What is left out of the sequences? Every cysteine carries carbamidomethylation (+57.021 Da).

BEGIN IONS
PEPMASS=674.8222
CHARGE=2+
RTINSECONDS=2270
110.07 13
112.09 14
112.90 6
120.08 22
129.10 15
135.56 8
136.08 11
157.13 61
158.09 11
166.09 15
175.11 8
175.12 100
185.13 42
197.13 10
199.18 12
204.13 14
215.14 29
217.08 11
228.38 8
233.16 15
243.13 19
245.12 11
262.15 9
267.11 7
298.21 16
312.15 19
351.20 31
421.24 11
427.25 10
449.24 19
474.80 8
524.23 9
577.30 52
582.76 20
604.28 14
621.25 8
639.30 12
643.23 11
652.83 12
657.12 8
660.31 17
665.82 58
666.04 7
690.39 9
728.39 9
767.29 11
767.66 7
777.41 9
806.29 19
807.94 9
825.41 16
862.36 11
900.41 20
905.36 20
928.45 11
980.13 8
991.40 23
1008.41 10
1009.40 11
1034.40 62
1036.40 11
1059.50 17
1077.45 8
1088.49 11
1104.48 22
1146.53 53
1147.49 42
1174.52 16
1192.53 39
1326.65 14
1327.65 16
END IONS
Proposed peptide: ALLEVYNMMSR plus a sodium ion in place of a proton (+21.982 Da), site not determined
Assignment confidence: 0.90
Fragment ions: immonium R-NH3 112.09, immonium Y 136.08, a2 157.13, y1-NH3 158.09, y1 175.12, b2 185.13, y2-NH3 245.12, y2 262.15, b3 298.21, a4 421.24, b4 449.24, y4 524.23, y9^2 582.76, y5-NH3 621.25, y10^2 639.30, p-H2O^2 665.82, b7 825.41, y7 900.41, y8-NH3 1034.40, a10 1146.53, y9-NH3 1147.49, b10 1174.52

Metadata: Cleaved with trypsin. For these measurements the instrument was Q Exactive.